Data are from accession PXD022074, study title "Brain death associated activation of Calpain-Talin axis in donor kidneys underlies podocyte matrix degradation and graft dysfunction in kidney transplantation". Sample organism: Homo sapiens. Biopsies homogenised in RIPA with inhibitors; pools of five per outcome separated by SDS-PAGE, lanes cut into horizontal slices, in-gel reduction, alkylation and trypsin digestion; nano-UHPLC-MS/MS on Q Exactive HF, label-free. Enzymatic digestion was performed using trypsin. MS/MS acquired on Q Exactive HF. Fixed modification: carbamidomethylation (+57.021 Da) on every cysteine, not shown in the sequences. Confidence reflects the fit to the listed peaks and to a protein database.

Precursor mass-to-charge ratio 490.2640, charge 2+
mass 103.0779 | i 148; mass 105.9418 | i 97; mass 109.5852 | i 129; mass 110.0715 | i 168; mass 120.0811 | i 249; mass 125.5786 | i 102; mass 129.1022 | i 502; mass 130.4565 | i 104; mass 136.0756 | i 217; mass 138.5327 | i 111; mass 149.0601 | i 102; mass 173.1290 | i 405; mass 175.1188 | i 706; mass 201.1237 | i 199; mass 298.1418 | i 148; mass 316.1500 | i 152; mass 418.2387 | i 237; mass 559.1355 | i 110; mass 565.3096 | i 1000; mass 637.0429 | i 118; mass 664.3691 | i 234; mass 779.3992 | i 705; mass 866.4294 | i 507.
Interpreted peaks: 175.1188 y1, 418.2387 y4, 565.3096 y5, 664.3691 y6, 779.3992 y7, 866.4294 y8, 201.1237 b2, 316.1500 b3, 298.1418 b3-H2O, 173.1290 a2, 120.0811 imm. F
Best match: LSDVFGSVR (prob. 99%)
Modified residues: none | Precursor error: +0.0 ppm | Cleavages seen: 6 of 8 | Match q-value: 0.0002 | Protein: General transcription factor 3C polypeptide 4 (GTF3C4, Q9UKN8) | Observed mass: 978.513 Da | Stretches of unproven order: G6-V8